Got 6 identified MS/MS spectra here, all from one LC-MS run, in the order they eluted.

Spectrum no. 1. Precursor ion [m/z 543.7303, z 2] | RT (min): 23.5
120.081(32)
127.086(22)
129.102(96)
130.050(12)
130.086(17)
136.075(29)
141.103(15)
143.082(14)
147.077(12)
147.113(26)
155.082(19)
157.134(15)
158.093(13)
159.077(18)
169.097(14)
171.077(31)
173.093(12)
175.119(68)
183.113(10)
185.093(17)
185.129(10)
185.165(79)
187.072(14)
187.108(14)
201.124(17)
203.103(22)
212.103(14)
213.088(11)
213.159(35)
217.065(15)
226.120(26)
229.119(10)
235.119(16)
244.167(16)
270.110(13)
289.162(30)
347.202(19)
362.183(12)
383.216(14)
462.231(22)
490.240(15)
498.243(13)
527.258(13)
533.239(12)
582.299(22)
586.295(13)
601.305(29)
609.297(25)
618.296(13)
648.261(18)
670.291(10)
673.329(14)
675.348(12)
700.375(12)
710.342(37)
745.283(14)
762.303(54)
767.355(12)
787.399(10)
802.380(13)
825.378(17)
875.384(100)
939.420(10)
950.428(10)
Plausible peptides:
- M[Oxidation]NDTFDATR 0.99
Calculated mass: 1085.4448 Da; Intensity explained: 17%; Observed mass: 1085.446 Da
Peak assignments: 120.081 (F immonium) | 158.093 (y1-NH3) | 175.119 (y1) | 347.202 (y3) | 462.231 (y4) | 609.297 (y5) | 710.342 (y6) | 825.378 (y7) | 939.420 (y8)

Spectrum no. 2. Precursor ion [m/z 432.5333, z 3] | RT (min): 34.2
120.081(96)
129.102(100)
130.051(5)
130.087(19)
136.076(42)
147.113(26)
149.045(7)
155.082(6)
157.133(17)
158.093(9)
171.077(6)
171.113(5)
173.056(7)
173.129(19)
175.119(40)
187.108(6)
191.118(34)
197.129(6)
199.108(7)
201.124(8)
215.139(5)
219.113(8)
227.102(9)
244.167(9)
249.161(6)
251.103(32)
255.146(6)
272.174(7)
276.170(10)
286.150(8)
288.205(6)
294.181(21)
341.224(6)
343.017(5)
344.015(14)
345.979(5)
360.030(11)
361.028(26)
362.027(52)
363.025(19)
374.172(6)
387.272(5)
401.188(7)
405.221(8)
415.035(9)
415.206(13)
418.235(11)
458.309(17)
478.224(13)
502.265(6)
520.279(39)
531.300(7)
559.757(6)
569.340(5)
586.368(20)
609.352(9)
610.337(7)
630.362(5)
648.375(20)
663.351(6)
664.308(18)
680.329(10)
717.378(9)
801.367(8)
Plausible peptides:
- IYAM[Oxidation]HWSTDR 0.90
Calculated mass: 1294.5765 Da; Intensity explained: 15%; Observed mass: 1294.578 Da
Peak assignments: 136.076 (Y immonium) | 158.093 (y1-NH3) | 175.119 (y1) | 249.161 (a2) | 374.172 (y3-NH3) | 401.188 (y6 2+) | 478.224 (y4) | 664.308 (y5) | 801.367 (y6)

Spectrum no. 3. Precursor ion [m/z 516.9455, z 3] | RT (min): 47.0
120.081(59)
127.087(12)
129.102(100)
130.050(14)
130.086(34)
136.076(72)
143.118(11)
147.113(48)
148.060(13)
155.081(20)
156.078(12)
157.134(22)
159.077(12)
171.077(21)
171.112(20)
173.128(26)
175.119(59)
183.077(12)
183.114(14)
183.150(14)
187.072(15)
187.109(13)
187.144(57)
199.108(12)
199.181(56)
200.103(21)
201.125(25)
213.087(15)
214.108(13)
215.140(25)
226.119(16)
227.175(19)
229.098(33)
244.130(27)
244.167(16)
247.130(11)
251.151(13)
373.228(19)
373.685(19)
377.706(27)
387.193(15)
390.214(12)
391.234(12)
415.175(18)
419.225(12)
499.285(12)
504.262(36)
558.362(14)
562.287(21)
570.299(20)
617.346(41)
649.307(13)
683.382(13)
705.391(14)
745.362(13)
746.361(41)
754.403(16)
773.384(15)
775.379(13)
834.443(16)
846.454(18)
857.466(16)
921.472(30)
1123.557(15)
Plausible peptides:
- LLAQNYYLHQSAK 0.99
Calculated mass: 1547.8096 Da; Intensity explained: 30%; Observed mass: 1547.815 Da
Peak assignments: 129.102 (y1-H2O) | 130.086 (y1-NH3) | 136.076 (Y immonium) | 147.113 (y1) | 199.181 (a2) | 201.125 (y2-NH3) | 227.175 (b2) | 562.287 (y9 2+) | 570.299 (y5) | 683.382 (y6) | 846.454 (y7) | 1123.557 (y9)

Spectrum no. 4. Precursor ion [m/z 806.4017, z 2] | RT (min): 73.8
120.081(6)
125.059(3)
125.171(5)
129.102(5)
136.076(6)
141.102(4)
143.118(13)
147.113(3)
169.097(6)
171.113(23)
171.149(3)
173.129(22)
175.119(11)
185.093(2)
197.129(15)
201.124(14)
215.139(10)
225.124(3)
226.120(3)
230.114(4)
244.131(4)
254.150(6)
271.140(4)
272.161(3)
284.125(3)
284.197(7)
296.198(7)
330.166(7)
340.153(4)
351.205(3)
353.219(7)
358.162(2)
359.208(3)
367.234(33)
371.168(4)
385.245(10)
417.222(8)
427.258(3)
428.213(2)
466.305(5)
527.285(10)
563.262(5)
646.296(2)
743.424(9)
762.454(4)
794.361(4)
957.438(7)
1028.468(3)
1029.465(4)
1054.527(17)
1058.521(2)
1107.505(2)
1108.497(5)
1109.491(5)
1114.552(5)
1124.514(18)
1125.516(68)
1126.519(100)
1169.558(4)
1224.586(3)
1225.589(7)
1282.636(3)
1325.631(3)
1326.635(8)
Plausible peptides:
- SIELDPSMTQSYIK 0.90
Calculated mass: 1610.7862 Da; Intensity explained: 14%; Observed mass: 1610.789 Da
Peak assignments: 129.102 (y1-H2O) | 136.076 (Y immonium) | 147.113 (y1) | 173.129 (a2) | 201.124 (b2) | 330.166 (b3) | 1054.527 (y9) | 1169.558 (y10) | 1282.636 (y11)

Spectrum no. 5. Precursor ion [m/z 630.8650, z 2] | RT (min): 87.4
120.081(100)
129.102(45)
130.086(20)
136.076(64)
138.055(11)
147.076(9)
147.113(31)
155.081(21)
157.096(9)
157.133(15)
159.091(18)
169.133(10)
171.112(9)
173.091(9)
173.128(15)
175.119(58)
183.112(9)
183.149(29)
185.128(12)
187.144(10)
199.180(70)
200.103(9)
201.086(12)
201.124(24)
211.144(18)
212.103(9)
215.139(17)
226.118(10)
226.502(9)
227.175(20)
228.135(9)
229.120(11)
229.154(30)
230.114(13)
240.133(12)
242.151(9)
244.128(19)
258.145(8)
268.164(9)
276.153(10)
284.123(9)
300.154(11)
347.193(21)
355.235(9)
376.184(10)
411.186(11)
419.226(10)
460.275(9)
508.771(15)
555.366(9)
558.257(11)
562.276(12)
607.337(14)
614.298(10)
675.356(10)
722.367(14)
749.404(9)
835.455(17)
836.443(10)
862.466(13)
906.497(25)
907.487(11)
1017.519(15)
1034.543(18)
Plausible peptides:
- IIQALDFIAEK 0.99
Calculated mass: 1259.7125 Da; Intensity explained: 42%; Observed mass: 1259.715 Da
Peak assignments: 120.081 (F immonium) | 129.102 (y1-H2O) | 130.086 (y1-NH3) | 147.113 (y1) | 199.180 (a2) | 227.175 (b2) | 258.145 (y2-H2O) | 276.153 (y2) | 300.154 (int ALD) | 347.193 (y3) | 355.235 (b3) | 376.184 (int LDF) | 460.275 (y4) | 508.771 (y9-H2O 2+) | 607.337 (y5) | 722.367 (y6) | 835.455 (y7) | 906.497 (y8) | 1017.519 (y9-NH3) | 1034.543 (y9)

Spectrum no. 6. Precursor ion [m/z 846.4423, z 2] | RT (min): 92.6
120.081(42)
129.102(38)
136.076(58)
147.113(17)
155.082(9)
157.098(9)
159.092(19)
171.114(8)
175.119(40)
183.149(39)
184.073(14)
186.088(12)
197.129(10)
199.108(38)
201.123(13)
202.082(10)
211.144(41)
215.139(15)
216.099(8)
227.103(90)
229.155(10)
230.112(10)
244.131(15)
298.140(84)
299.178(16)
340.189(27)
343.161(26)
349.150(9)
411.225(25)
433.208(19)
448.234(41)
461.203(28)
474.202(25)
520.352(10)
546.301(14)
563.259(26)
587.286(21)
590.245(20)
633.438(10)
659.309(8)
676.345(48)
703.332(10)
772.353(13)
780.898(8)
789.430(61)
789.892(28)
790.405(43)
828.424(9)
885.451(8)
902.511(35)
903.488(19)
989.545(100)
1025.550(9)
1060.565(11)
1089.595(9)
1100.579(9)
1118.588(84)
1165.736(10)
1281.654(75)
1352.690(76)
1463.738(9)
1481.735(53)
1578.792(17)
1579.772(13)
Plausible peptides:
- IPEAYESLILDC[Carbamidomethyl]LR 0.99
Calculated mass: 1690.8600 Da; Intensity explained: 69%; Observed mass: 1690.870 Da
Peak assignments: 136.076 (Y immonium) | 175.119 (y1) | 183.149 (a2) | 199.108 (int PE-CO) | 201.123 (int SL) | 211.144 (b2) | 227.103 (int PE) | 298.140 (int PEA) | 340.189 (b3) | 411.225 (b4) | 448.234 (y3) | 461.203 (int PEAY) | 563.259 (y4) | 590.245 (int PEAYE) | 676.345 (y5) | 703.332 (b6) | 772.353 (b7-H2O) | 780.898 (y13-H2O 2+) | 789.430 (y6) | 789.892 (y13 2+) | 902.511 (y7) | 989.545 (y8) | 1100.579 (y9-H2O) | 1118.588 (y9) | 1281.654 (y10) | 1352.690 (y11) | 1481.735 (y12) | 1578.792 (y13)

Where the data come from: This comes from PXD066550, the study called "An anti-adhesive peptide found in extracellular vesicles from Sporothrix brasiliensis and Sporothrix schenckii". The origin of the sample is Sporothrix sp. Proteolytic enzyme: trypsin. Recorded with HCD fragmentation (instrument: Orbitrap Exploris 480).